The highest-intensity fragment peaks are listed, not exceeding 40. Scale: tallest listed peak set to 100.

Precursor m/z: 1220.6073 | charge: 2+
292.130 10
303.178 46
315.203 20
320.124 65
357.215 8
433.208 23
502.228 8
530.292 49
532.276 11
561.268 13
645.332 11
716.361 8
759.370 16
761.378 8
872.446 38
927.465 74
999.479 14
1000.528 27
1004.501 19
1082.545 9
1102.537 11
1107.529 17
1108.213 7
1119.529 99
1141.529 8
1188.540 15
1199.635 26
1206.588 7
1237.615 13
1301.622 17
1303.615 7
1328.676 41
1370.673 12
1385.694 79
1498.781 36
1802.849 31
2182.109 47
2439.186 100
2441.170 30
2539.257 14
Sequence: not identified

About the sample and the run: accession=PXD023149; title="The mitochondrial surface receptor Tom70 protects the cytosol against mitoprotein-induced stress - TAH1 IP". The origin of the sample is Saccharomyces cerevisiae. Recorded for this sample: material: cell lysate; extract: GFP-Trap immunoprecipitate. Enzyme used for proteolysis: trypsin. The peptides were measured on Q Exactive HF. Processing: isotope clusters collapsed and converted to charge 1; other peaks left as measured.